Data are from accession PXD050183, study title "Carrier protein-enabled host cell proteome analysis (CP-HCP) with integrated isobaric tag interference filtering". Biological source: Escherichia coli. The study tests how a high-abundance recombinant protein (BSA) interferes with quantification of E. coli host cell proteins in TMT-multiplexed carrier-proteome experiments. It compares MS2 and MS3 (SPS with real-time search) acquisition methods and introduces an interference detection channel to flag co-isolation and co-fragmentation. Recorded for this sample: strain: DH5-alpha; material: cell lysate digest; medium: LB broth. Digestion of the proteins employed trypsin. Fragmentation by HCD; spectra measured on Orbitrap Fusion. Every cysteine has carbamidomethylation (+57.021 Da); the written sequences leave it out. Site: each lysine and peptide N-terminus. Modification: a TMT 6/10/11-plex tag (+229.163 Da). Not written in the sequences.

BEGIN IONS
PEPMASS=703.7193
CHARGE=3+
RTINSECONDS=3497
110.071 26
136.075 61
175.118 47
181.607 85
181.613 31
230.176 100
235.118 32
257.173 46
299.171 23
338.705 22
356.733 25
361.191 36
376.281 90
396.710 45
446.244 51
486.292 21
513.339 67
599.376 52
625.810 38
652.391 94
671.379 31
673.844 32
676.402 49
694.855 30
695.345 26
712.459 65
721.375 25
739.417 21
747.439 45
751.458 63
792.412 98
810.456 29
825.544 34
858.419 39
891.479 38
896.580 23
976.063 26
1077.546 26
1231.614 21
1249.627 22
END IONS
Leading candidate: ESFQAVADATLAYHK, 0.99
Elemental formula: C90[13C]8H151N21[15N]2O28
Theoretical neutral mass: 2108.1308 Da
Mass error: +2.5 ppm
Explained intensity: 41%
Bonds covered: 10 of 14
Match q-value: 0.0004
Protein: ADP-L-glycero-D-manno-heptose-6-epimerase (hldD, P67911)
Residues: 241-255
Fragment matches:
792.412  b5
376.281  y1
513.339  y2
136.075  imm. Y
446.244  b2
676.402  y3
257.173  y2++
747.439  y4
891.479  b6
1077.546  b8
110.071  imm. H
721.375  b4
299.171  int QAV
338.705  y3++
1249.627  b10
1231.614  b10-H2O